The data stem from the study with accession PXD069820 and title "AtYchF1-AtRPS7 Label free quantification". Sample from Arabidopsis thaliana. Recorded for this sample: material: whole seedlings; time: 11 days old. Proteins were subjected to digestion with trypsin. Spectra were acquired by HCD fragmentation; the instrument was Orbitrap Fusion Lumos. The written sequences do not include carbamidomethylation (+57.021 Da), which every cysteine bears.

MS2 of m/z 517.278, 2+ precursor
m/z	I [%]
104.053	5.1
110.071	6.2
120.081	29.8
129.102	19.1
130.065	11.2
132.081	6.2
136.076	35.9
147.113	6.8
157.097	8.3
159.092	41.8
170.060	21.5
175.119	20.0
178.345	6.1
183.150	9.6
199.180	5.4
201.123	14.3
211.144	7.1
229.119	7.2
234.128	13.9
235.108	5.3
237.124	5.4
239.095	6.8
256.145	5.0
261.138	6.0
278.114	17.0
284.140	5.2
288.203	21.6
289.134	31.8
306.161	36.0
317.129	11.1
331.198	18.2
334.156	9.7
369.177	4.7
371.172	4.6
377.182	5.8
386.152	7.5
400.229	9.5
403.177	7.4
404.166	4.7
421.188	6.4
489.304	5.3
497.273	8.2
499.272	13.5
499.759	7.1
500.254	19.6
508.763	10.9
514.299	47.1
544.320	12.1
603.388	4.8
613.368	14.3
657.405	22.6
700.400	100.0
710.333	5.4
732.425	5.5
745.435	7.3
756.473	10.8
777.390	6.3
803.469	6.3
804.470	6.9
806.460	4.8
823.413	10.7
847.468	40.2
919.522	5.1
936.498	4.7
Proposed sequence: WFSVPELR
Estimated probability: 99%
Lower-ranked matches: none
PTMs: none | Calculated monoisotopic mass: 1032.5393 Da | Precursor neutral mass: 1032.541 Da | Order not shown by the fragments: P5-E6
Peak assignments:
175.12 y1
288.20 y2
514.30 y4
613.37 y5
700.40 y6
847.47 y7
334.16 b2
421.19 b3
497.27 y4-NH3
403.18 b3-H2O
306.16 a2
508.76 precursor-NH3++
235.11 FS internal
120.08 imm F
159.09 imm W